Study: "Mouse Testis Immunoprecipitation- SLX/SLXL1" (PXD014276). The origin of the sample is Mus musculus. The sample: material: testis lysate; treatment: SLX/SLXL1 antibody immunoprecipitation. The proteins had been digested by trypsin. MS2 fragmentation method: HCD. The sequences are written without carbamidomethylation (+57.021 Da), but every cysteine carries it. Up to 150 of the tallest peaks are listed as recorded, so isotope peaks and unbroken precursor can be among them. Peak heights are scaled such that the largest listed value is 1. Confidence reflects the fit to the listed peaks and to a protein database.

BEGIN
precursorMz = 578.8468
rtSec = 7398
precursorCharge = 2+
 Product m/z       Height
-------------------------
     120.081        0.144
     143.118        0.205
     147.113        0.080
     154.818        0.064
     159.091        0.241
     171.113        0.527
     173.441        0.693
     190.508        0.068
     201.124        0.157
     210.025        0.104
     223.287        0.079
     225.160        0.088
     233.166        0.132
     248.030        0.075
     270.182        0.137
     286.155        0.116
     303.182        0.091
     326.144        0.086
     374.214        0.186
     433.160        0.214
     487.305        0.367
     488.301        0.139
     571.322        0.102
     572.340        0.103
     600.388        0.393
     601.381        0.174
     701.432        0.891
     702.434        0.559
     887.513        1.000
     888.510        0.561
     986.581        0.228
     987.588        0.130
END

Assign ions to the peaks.
887.51 y8, 701.43 y7, 888.51 y8 M+1, 702.43 y7 M+1, 171.11 b2, 600.39 y6, 487.31 y5, 159.09 immonium W, 986.58 y9, 143.12 a2, 374.21 y4, 270.18 b3, 987.59 y9 M+1, 286.16 y3-NH3, 303.18 y3

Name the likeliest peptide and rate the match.
VAVWTILAAGR
How sure: 0.99